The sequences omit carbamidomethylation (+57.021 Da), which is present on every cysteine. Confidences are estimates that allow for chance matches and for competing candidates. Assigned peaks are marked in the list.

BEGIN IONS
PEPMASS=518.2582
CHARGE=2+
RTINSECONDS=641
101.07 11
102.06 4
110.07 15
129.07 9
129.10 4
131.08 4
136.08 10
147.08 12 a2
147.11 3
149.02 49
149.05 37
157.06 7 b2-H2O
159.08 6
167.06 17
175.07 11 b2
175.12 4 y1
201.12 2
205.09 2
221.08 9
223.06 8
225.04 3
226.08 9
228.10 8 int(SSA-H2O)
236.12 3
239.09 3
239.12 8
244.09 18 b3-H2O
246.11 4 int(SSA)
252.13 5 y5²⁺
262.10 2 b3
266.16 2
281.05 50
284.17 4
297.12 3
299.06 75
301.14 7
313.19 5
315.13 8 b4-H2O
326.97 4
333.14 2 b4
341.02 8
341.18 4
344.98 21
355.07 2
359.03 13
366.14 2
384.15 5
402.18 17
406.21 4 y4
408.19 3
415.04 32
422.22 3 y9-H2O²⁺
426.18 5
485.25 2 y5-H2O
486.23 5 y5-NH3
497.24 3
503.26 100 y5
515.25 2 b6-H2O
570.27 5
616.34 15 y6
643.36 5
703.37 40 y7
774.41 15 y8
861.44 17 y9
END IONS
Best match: SSSASLPSSGR
Confidence: very high
Precursor error: +2.5 ppm
Backbone bonds with an ion: 7 of 10
Protein: BAG family molecular chaperone regulator 3 (BAG3, O95817)
Residues: 183-193
Measured neutral mass: 1034.502 Da
Termini: one end was not made by the enzyme
Order not shown by the fragments: S8-G10

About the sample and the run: Taxonomy: Homo sapiens. Recorded for this sample: strain: HEK293; material: cells; genotype: BAG3-FLAG + empty Myc vector; extract: anti-FLAG immunoprecipitate, BAG3 gel band, trypsin digest. Proteins were cut into peptides with trypsin. The measurements used Q Exactive as the mass spectrometer and HCD for fragmentation.